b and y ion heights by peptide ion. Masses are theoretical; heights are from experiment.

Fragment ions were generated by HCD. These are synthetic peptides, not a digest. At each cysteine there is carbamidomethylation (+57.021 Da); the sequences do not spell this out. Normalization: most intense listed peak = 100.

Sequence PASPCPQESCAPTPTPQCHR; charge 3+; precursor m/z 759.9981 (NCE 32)
169.097|39% [b2] 175.119|12% [y1] 256.129|45% [b3]
312.178|3% [y2] 349.164|36% [y5²⁺] 448.214|44% [y7²⁺]
472.209|4% [y3] 498.738|3% [y8²⁺] 513.213|44% [b5]
547.264|16% [y9²⁺] 582.783|3% [y10²⁺] 697.320|61% [y5]
706.314|4% [y12²⁺] 738.324|12% [b7] 798.368|11% [y6]
867.367|17% [b8] 883.391|20% [y15²⁺] 895.420|100% [y7]
954.399|8% [b9] 996.468|15% [y8] 1011.933|12% [y17²⁺]
1055.449|3% [y18²⁺] 1090.967|3% [y19²⁺] 1093.521|58% [y9]
1164.558|4% [y10] 1185.466|14% [b11] 1383.567|3% [b13]

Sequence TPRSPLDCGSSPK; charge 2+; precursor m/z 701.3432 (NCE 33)
147.113|18% [y1] 199.108|6% [b2] 244.166|100% [y2]
331.198|22% [y3] 355.209|5% [b3] 418.230|3% [y4]
442.241|5% [b4] 464.221|4% [b8²⁺] 475.251|4% [y5]
536.248|3% [b10²⁺] 602.293|10% [y11²⁺] 635.282|38% [y6]
650.819|8% [y12²⁺] 652.378|5% [b6] 750.309|3% [y7]
767.405|43% [b7] 927.435|3% [b8] 960.445|10% [y9]
984.457|6% [b9] 1047.478|9% [y10] 1071.489|10% [b10]
1158.521|40% [b11]

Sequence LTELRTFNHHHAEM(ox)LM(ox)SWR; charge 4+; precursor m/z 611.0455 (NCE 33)
175.119|31% [y1] 215.139|33% [b2] 354.679|8% [y5²⁺]
361.198|17% [y2] 448.230|78% [y3] 529.599|33% [b13³⁺]
578.611|50% [b14³⁺] 595.266|50% [y4] 596.766|26% [y9²⁺]
625.325|8% [b10²⁺] 665.295|19% [y10²⁺] 693.855|17% [b11²⁺]
700.000|18% [y16³⁺] 708.350|23% [y5] 729.373|19% [b12²⁺]
743.014|55% [y17³⁺] 756.354|49% [b18³⁺] 776.697|100% [y18³⁺]
793.895|32% [b13²⁺] 855.385|8% [y6] 867.412|38% [b14²⁺]
975.526|13% [b8] 984.428|8% [y7] 1055.465|12% [y8]
1112.585|12% [b9]

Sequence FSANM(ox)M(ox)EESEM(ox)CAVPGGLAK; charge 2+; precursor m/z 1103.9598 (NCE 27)
147.113|1% [y1] 218.150|3% [y2] 331.234|2% [y3]
388.255|3% [y4] 420.188|1% [b4] 445.277|3% [y5]
542.330|100% [y6] 567.223|1% [b5] 641.398|6% [y7]
712.435|2% [y8] 714.259|1% [b6] 843.301|1% [b7]
872.466|2% [y9] 972.344|1% [b8] 1019.501|2% [y10]
1235.576|2% [y12] 1364.618|1% [y13] 1665.590|2% [b14]

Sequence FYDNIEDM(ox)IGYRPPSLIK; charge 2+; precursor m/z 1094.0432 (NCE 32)
147.113|23% [y1] 260.197|19% [y2] 311.139|23% [b2]
373.281|4% [y3] 426.166|26% [b3] 540.209|42% [b4]
557.366|4% [y5] 653.293|33% [b5] 654.419|75% [y6]
767.900|4% [y13²⁺] 782.336|5% [b6] 810.520|34% [y7]
824.442|3% [y14²⁺] 881.464|19% [y15²⁺] 897.362|15% [b7]
938.977|22% [y16²⁺] 973.583|21% [y8] 1020.509|5% [y17²⁺]
1020.990|5% [b17²⁺] 1030.604|100% [y9] 1143.688|22% [y10]
1290.724|15% [y11] 1405.751|19% [y12] 1533.668|6% [b12]

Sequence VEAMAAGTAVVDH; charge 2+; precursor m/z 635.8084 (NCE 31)
156.077|26% [y1] 229.118|100% [b2] 271.104|27% [y2]
300.155|93% [b3] 370.172|28% [y3] 385.196|1% [y8²⁺]
420.714|1% [y9²⁺] 431.196|7% [b4] 469.241|12% [y4]
486.234|2% [y10²⁺] 502.233|6% [b5] 521.753|1% [y11²⁺]
540.278|11% [y5] 573.270|6% [b6] 630.292|1% [b7]
641.325|8% [y6] 698.347|45% [y7] 731.339|1% [b8]
769.384|41% [y8] 802.376|1% [b9] 840.421|42% [y9]
971.461|14% [y10] 1042.499|24% [y11] 1171.541|2% [y12]

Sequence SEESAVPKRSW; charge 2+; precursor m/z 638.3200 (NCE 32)
205.097|2% [y1] 217.082|24% [b2] 337.193|4% [y5²⁺]
346.124|10% [b3] 386.727|2% [y6²⁺] 422.245|1% [y7²⁺]
433.157|4% [b4] 448.230|3% [y3] 465.761|6% [y8²⁺]
492.759|1% [b9²⁺] 504.194|8% [b5] 530.283|9% [y9²⁺]
536.275|1% [b10²⁺] 576.325|2% [y4] 594.804|2% [y10²⁺]
603.262|2% [b6] 673.378|100% [y5] 772.446|21% [y6]
843.484|14% [y7] 930.516|22% [y8] 984.511|1% [b9]
1059.558|14% [y9]

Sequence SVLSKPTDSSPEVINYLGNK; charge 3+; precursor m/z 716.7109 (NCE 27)
147.113|26% [y1] 187.108|35% [b2] 216.134|17% [y4²⁺]
261.156|8% [y2] 300.192|8% [b3] 318.177|19% [y3]
387.224|11% [b4] 431.261|8% [y4] 573.811|100% [y10²⁺]
594.325|20% [y5] 614.806|13% [b12²⁺] 664.341|8% [b13²⁺]
708.367|59% [y6] 817.407|19% [y15²⁺] 821.452|49% [y7]
859.436|12% [b16²⁺] 881.455|33% [y16²⁺] 915.478|12% [b9]
920.520|37% [y8] 924.971|10% [y17²⁺] 944.489|8% [b18²⁺]
981.513|59% [y18²⁺] 1002.510|45% [b10] 1049.563|14% [y9]
1146.615|32% [y10] 1228.606|14% [b12]

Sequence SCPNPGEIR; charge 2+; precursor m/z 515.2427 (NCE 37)
175.119|11% [y1] 248.070|17% [b2] 286.164|5% [y5²⁺]
288.203|18% [y2] 343.185|1% [y6²⁺] 391.711|2% [y7²⁺]
417.246|1% [y3] 471.727|1% [y8²⁺] 474.267|5% [y4]
571.320|64% [y5] 685.363|12% [y6] 782.416|100% [y7]

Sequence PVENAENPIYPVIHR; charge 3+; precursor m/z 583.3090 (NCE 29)
175.119|6% [y1] 197.128|5% [b2] 311.195|22% [y5²⁺]
312.178|3% [y2] 326.171|3% [b3] 392.727|12% [y6²⁺]
425.262|8% [y3] 440.214|4% [b4] 497.795|6% [y8²⁺]
511.251|8% [b5] 524.330|7% [y4] 621.383|100% [y5]
640.294|12% [b6] 754.337|69% [b7] 776.399|1% [y13²⁺]
784.446|92% [y6] 851.389|3% [b8] 897.531|5% [y7]
964.473|9% [b9] 994.583|8% [y8] 1108.626|1% [y9]
1127.537|1% [b10]

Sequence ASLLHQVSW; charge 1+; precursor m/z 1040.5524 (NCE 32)
272.160|10% [b3] 292.129|6% [y2] 385.245|10% [b4]
519.256|5% [y4] 522.303|57% [b5] 650.362|100% [b6]
656.315|29% [y5] 749.430|46% [b7] 769.399|3% [y6]
836.462|13% [b8]